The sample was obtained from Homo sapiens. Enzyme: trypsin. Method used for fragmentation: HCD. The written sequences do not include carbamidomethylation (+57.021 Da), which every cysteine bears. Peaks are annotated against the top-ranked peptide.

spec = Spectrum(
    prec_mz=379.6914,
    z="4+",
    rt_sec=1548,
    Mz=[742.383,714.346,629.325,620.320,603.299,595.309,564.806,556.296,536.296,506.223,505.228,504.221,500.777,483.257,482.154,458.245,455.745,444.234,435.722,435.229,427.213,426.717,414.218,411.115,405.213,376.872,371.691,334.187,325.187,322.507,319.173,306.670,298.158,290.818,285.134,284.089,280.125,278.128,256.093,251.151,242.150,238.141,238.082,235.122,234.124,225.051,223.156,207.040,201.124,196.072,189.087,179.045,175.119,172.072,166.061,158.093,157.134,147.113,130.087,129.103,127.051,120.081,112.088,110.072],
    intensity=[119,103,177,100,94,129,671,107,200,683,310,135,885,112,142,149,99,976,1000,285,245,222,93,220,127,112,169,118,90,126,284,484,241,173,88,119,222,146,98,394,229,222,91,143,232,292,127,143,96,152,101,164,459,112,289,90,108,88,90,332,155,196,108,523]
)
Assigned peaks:
m/z 175.119: y1
m/z 319.173: y3
m/z 238.141: y4++
m/z 306.670: y5++
m/z 444.234: y7++
m/z 500.777: y8++
m/z 334.187: y8+++
m/z 536.296: y9++
m/z 564.806: y10++
m/z 376.872: y10+++
m/z 629.325: y11++
m/z 172.072: b2
m/z 158.093: y1-NH3
m/z 458.245: y4-NH3
m/z 595.309: y5-NH3
m/z 298.158: y5-NH3++
m/z 742.383: y6-NH3
m/z 371.691: y6-NH3++
m/z 435.229: y7-H2O++
m/z 435.722: y7-NH3++
m/z 556.296: y10-NH3++
m/z 620.320: y11-H2O++
m/z 242.150: int. LQ
m/z 285.134: int. FH
m/z 110.072: imm(H)
m/z 112.088: imm(R-NH3)
m/z 120.081: imm(F)
Peptide: NGSEGALQFHRGSR [almost certain]
Modified residues: none; Mass error: +1.8 ppm; Intensity explained: 56%; Protein: Vasoactive intestinal polypeptide receptor 2 (VIPR2, P41587)